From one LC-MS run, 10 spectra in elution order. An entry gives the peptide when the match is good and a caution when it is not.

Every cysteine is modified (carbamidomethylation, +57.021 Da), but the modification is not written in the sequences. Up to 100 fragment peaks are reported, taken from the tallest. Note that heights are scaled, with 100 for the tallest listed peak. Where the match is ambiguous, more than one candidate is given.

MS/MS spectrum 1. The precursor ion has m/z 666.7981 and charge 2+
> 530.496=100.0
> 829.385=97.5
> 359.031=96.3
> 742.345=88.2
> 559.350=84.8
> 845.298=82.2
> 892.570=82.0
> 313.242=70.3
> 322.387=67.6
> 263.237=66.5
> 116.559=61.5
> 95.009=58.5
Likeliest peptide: TGSGGGSSGGGGAGPGGR
Estimated confidence: low
Peak labels:
742.345: y10
829.385: y11

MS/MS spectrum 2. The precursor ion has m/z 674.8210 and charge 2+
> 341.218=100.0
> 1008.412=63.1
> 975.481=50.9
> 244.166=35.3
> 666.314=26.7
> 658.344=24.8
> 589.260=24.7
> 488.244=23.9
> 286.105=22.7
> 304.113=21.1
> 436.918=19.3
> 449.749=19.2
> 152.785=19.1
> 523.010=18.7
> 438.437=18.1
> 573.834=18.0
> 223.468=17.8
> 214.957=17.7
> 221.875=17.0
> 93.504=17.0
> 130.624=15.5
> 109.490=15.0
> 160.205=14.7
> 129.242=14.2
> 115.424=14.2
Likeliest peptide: RTSEDTSSGSPPK
Estimated confidence: fairly high
Bond coverage: 3 of 12
Peak labels:
244.166: y2
286.105: internal-DTS-18
304.113: internal-DTS
341.218: y3
589.260: b5
666.314: prec-17^2
1008.412: b10

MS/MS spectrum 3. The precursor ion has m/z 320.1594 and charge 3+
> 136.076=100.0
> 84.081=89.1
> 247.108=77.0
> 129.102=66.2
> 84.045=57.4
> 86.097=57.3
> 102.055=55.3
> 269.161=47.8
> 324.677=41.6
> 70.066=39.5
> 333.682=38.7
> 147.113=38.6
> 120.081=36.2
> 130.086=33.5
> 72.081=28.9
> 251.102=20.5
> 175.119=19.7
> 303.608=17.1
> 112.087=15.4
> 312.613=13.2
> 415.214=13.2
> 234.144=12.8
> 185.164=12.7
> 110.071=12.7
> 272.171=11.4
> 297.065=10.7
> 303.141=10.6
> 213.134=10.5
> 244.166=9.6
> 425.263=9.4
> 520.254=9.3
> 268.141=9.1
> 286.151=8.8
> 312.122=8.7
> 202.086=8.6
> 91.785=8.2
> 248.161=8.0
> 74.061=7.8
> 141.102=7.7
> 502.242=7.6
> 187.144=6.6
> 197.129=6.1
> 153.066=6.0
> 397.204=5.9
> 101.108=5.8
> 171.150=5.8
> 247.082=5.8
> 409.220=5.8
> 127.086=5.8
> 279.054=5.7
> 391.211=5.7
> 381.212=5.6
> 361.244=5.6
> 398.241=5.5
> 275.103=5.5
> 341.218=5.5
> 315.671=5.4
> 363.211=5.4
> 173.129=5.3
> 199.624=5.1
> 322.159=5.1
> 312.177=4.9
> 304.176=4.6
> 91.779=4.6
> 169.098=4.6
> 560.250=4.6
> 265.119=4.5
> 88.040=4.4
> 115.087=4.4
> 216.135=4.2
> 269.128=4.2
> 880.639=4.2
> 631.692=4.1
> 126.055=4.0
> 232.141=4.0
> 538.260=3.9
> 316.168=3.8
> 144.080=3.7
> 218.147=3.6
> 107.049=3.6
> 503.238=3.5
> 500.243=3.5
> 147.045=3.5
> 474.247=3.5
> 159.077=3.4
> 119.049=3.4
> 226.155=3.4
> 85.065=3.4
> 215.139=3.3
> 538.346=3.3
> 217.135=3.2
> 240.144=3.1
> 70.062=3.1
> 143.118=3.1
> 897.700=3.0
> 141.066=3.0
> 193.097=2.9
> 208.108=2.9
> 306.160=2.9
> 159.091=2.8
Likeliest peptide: EYERFSK
Estimated confidence: high
Bond coverage: 6 of 6
Peak labels:
74.061: y1^2
84.045: imm(E-18)
84.081: imm(K-17)
101.108: imm(K)
102.055: a1
112.087: imm(R-17)
120.081: imm(F)
129.102: y1-18
130.086: y1-17
136.076: imm(Y)
147.113: y1
216.135: y2-18
234.144: y2
265.119: a2
269.161: y4^2
275.103: b2-18
324.677: y5-18^2
333.682: y5^2
381.212: y3
391.211: internal-RFS
415.214: y6^2
520.254: internal-ERFS
560.250: b4-18

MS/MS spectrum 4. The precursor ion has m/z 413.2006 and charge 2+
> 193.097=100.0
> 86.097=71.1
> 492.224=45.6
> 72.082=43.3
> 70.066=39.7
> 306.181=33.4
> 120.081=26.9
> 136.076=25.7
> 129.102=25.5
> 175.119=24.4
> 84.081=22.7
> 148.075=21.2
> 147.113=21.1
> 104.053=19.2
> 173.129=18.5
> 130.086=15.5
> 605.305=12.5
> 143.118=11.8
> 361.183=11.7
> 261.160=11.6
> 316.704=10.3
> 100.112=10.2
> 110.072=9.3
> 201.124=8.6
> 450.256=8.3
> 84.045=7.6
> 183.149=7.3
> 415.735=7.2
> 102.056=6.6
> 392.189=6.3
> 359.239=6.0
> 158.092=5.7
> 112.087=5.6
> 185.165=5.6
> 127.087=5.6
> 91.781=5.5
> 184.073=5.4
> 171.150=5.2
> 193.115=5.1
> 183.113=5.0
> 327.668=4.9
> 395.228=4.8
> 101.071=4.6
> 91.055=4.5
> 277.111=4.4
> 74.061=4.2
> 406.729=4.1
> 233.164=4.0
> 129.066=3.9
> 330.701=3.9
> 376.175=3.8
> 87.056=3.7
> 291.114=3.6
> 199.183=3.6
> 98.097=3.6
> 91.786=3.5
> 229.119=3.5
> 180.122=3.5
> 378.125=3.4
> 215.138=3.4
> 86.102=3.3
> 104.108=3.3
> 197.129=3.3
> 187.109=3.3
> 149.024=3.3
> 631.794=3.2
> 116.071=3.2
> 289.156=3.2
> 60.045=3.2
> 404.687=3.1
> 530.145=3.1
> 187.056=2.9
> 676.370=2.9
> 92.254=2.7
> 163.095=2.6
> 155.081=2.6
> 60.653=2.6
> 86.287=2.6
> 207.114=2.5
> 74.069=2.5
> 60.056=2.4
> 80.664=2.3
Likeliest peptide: not identified

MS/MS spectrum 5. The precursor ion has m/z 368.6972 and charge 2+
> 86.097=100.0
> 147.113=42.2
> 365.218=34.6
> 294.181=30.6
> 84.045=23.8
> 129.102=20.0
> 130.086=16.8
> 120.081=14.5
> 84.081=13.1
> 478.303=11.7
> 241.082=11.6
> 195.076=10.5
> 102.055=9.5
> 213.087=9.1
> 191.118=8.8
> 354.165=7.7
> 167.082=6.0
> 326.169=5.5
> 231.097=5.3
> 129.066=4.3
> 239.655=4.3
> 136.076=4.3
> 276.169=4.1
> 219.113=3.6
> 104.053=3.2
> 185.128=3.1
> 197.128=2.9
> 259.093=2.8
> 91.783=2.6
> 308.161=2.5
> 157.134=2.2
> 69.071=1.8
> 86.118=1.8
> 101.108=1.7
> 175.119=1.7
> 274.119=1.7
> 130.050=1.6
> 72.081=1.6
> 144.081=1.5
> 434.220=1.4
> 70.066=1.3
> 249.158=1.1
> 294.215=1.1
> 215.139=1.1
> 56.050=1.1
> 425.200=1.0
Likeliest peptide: unassigned

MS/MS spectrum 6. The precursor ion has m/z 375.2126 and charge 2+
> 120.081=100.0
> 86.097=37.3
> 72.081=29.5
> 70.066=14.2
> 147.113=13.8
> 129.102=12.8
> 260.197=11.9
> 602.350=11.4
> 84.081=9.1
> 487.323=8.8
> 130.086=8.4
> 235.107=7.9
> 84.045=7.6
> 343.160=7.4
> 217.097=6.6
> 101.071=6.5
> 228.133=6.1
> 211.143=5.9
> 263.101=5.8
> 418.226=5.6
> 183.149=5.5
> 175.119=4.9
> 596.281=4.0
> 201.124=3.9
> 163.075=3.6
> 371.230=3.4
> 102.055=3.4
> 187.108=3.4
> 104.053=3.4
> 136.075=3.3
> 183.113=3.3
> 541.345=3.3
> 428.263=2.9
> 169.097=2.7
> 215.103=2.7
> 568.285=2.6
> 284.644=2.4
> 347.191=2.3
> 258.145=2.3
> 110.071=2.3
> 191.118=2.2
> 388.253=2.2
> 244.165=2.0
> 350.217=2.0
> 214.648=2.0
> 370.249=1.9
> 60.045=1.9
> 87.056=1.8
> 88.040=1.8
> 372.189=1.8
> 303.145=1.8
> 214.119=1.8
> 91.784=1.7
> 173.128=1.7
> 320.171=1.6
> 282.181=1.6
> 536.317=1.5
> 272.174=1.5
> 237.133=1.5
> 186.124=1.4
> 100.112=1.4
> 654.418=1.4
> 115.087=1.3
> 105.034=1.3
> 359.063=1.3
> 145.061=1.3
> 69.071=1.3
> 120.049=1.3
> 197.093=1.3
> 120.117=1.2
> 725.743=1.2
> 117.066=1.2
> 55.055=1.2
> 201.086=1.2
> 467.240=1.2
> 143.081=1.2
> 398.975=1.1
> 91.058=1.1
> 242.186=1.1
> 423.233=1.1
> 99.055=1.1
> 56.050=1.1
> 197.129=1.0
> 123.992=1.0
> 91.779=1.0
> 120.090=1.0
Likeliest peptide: no confident match

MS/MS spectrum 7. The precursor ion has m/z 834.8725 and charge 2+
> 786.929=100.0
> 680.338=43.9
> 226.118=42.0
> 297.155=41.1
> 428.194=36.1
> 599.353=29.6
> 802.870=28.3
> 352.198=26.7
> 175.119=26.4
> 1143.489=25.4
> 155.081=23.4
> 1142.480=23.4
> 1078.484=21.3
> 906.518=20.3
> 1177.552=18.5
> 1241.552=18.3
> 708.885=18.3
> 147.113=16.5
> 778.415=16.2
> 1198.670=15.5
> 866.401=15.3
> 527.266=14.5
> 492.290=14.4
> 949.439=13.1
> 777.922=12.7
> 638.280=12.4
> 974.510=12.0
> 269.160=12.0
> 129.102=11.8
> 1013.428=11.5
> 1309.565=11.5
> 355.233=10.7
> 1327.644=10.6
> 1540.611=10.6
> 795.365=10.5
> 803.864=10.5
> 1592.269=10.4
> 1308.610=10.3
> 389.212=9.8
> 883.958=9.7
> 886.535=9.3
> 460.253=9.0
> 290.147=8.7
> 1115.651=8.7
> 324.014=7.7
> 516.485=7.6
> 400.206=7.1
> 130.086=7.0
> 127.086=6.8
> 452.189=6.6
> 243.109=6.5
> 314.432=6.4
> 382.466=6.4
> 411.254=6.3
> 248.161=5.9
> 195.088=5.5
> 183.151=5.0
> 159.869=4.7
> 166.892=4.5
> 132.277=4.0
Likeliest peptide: no peptide assigned

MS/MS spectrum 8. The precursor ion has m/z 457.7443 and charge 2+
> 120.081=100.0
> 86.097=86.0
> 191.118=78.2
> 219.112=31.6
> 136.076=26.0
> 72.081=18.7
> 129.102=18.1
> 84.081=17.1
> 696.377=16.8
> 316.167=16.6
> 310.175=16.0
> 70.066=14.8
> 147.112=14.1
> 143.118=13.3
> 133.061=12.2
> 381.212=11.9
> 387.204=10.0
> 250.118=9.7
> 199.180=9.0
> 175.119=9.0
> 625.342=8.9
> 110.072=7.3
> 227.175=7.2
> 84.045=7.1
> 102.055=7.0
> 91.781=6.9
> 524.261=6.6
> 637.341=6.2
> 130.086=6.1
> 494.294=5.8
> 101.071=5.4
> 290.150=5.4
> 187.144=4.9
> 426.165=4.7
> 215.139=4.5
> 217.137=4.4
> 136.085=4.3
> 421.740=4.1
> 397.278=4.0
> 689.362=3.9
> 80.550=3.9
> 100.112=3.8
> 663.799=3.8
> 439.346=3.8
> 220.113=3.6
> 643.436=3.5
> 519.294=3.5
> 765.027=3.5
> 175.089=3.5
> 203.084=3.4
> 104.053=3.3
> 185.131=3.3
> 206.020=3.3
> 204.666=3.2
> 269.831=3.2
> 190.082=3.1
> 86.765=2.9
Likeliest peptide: AFAMIAYK
Estimated confidence: high
Bond coverage: 6 of 7
Peak labels:
84.081: imm(K-17)
86.097: imm(L/I)
104.053: imm(M)
120.081: imm(F)
129.102: y1-18
130.086: y1-17
136.076: imm(Y)
147.112: y1
175.089: internal-AM-28
191.118: a2
203.084: internal-AM
219.112: b2
290.150: b3
310.175: y2
316.167: internal-AMI
381.212: y3
387.204: internal-AMIA
494.294: y4
625.342: y5
696.377: y6

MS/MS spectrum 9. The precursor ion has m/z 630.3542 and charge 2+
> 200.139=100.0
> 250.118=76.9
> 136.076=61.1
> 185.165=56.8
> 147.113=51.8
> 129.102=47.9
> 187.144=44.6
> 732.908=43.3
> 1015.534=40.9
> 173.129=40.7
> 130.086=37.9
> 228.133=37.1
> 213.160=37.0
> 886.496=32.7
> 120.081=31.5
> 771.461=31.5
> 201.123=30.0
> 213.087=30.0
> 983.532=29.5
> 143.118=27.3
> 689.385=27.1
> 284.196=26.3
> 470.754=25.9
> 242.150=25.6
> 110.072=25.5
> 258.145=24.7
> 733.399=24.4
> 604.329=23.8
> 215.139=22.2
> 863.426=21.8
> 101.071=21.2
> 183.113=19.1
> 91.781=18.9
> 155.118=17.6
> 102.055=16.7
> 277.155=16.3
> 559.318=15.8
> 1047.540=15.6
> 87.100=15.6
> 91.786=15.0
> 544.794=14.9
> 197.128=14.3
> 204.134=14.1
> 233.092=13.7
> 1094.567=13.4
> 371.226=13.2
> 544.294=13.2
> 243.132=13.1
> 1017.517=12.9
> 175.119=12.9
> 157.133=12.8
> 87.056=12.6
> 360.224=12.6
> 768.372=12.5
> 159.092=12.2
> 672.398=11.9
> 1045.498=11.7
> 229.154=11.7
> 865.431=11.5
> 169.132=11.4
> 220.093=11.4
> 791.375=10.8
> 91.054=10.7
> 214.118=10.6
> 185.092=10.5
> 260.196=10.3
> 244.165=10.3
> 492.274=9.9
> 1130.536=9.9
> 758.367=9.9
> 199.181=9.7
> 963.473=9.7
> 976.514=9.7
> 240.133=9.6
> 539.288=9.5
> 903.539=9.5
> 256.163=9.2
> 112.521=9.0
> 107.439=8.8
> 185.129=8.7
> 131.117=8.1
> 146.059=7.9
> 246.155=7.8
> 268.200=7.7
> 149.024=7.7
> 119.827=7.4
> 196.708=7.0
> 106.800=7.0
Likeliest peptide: IVAISCAADVLK
Estimated confidence: medium
Peak labels:
129.102: y1-18
130.086: y1-17
147.113: y1
185.165: a2
213.160: b2
260.196: y2
284.196: b3
863.426: y8
976.514: y9
1047.540: y10

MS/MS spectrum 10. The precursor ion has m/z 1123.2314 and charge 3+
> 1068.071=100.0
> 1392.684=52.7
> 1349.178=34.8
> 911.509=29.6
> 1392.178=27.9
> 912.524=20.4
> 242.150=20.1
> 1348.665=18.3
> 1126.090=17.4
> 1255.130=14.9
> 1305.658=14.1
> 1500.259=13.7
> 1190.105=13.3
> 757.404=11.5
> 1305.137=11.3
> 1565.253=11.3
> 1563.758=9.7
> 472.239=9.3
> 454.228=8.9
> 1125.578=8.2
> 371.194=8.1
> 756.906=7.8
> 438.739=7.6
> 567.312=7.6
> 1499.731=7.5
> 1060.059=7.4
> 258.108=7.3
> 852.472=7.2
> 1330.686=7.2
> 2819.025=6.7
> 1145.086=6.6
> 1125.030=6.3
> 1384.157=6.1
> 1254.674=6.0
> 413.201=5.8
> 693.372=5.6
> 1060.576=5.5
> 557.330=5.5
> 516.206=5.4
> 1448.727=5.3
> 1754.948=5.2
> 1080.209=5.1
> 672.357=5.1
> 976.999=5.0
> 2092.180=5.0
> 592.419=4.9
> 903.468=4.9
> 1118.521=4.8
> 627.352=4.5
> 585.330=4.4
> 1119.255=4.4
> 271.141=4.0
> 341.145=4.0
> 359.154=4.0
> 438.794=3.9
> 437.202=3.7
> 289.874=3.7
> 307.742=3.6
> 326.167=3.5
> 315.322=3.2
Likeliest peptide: LQETLSSTEEDPSEPLVQNYRVPQPLNQR
Estimated confidence: fairly high
Bond coverage: 13 of 28
Peak labels:
242.150: b2
258.108: internal-QE
341.145: internal-QET-18
359.154: internal-QET
371.194: b3
454.228: b4-18
472.239: b4
557.330: a5
567.312: b5-18
585.330: b5
627.352: y5
672.357: b6
756.906: y12^2
757.404: y12^2 M+1
852.472: y7
911.509: y15^2
1068.071: y18^2
1118.521: b10
1125.578: y19^2
1126.090: y19^2 M+1
1190.105: y20^2
1305.137: y22^2
1348.665: y23^2
1349.178: y23^2 M+1
1392.178: y24^2
1392.684: y24^2 M+1
1448.727: y25^2
1563.758: y27^2

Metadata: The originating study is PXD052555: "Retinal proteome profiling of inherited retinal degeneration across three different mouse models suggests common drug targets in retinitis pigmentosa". The material is from Mus musculus. Frozen retinas ground in liquid nitrogen, lysed in SDC buffer, reduced with TCEP, alkylated with chloroacetamide, digested with Lys-C and trypsin, desalted on C18; label-free DDA LC-MS/MS on Q Exactive, MaxQuant/MaxLFQ quantification. Experimental condition: material: retina; genotype: wild type; health: healthy; time: postnatal day 38; setting: dark rearing to postnatal day 28, then cyclic light rearing for 9 days; sex: female. Protein cleavage by trypsin. Instrument = Q Exactive; fragmentation = HCD.